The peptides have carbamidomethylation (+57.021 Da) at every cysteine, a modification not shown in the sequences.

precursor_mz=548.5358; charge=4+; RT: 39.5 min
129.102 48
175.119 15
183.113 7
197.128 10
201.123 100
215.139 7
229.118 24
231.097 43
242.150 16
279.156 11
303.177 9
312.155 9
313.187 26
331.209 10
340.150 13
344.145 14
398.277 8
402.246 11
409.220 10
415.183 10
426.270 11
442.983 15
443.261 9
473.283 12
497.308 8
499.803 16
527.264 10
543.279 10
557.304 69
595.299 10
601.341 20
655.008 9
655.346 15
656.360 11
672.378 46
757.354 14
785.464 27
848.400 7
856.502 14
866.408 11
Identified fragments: y1 175.12; y3 331.21; y5 557.30; y5 2+ 279.16; y8 2+ 443.26; y9 2+ 499.80; y17 3+ 655.01; b2 229.12; b3 344.15; a2 201.12; internal SIKP 426.27; y17 3+ isotope 655.35
Peptide call: DLDFKN(+0.98)KDTDISIKPEGVR
Confidence in the match: 90%
Competing matches: none in contention
PTMs: deamidation on N6
Mass error: -1.2 ppm
Intensity explained: 41%
Cleavages seen: 7 of 18
Protein match: Reticulon-1 (RTN1, Q16799)
Protein positions: 219-237
Precursor neutral mass: 2190.114 Da

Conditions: Sampled organism(s): Homo sapiens. The digest was prepared with trypsin. Precursors were fragmented using HCD.